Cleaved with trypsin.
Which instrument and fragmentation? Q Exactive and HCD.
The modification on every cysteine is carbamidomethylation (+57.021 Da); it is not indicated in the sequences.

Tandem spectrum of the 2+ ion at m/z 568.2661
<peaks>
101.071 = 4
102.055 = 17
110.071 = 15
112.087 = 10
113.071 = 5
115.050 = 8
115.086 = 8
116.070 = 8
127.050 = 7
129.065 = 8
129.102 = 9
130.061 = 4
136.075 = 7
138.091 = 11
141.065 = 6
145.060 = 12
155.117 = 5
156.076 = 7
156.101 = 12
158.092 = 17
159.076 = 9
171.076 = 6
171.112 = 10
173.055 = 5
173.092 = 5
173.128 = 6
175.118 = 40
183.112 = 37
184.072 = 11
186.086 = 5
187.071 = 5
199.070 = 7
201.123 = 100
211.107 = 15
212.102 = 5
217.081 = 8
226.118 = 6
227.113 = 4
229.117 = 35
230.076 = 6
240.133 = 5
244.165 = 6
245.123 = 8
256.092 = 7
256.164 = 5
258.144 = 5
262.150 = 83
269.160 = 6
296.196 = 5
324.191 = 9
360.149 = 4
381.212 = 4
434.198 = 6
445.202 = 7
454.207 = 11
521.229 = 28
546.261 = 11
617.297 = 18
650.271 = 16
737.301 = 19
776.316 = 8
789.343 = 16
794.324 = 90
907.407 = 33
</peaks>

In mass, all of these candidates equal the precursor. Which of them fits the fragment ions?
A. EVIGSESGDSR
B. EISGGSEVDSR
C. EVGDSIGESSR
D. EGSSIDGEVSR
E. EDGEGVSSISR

Choose A, EVIGSESGDSR. Totals of matched b and y ions: 10 for A, 2 for B, 5 for C, 3 for D and 2 for E.

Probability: 0.99
What each peak is: 175.118 -> y1, 262.150 -> y2, 434.198 -> y4, 521.229 -> y5, 650.271 -> y6, 737.301 -> y7, 794.324 -> y8, 907.407 -> y9, 454.207 -> y9++, 229.117 -> b2, 158.092 -> y1-NH3, 245.123 -> y2-NH3, 360.149 -> y3-NH3, 776.316 -> y8-H2O, 445.202 -> y9-H2O++, 211.107 -> b2-H2O, 324.191 -> b3-H2O, 381.212 -> b4-H2O, 102.055 -> a1, 201.123 -> a2, 127.050 -> internal GS-H2O, 145.060 -> internal GS, 171.112 -> internal IG, 173.055 -> internal GD, 199.070 -> internal SE-H2O, 217.081 -> internal SE, 240.133 -> internal IGS-H2O, 258.144 -> internal IGS, 112.087 -> R-NH3 immonium